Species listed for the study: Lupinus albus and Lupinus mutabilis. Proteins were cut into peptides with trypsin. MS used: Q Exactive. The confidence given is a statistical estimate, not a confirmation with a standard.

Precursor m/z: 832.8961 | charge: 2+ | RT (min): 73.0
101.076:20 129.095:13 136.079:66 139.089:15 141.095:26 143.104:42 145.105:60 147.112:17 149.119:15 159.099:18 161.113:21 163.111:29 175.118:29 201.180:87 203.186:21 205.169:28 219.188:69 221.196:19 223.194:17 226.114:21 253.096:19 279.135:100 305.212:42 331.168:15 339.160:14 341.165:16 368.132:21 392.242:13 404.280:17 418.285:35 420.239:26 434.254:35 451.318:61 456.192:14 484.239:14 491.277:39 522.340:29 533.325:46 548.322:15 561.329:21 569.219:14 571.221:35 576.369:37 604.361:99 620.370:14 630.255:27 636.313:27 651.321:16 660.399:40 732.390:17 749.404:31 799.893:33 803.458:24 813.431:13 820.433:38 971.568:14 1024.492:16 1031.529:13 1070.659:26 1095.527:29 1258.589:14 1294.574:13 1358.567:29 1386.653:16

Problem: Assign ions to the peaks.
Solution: 279.135 is y2, 420.239 is b1, 636.313 is b3, 749.404 is b4, 820.433 is b5, 1024.492 is b7, 1095.527 is b8, 1258.589 is b9, 1386.653 is b10, 1031.529 is b8-CH4SO, 392.242 is a1, 305.212 is cleaved tag

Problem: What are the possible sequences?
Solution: (+304.21)-DSEIAM(+15.99)GAYQPY (99%)